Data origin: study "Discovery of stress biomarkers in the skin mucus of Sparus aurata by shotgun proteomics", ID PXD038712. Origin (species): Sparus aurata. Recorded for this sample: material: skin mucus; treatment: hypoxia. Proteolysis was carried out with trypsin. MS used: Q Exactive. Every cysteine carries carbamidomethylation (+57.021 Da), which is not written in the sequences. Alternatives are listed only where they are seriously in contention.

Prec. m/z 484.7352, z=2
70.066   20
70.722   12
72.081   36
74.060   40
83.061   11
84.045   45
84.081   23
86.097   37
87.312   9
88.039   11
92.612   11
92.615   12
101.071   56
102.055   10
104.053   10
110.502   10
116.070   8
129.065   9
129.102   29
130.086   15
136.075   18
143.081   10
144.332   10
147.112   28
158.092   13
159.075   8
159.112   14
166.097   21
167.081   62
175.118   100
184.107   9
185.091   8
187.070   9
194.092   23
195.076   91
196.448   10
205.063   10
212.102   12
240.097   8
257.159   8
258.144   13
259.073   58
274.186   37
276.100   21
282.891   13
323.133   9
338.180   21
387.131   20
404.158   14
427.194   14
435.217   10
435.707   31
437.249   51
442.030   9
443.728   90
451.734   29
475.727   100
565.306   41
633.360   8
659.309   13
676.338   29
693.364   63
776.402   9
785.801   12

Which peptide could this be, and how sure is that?
QM[+15.9949]QQYVR
Match probability: 99%

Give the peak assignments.
72.08 -> immonium V | 84.05 -> immonium Q-NH3 | 101.07 -> a1 | 104.05 -> immonium M | 136.08 -> immonium Y | 158.09 -> y1-NH3 | 175.12 -> y1 | 212.10 -> b2-CH4SO | 257.16 -> y2-NH3 | 259.07 -> b2-NH3 | 274.19 -> y2 | 276.10 -> b2 | 387.13 -> b3-NH3 | 404.16 -> b3 | 437.25 -> y3 | 475.73 -> prec-H2O^2 | 565.31 -> y4 | 676.34 -> y5-NH3 | 693.36 -> y5 | 776.40 -> y6-CH4SO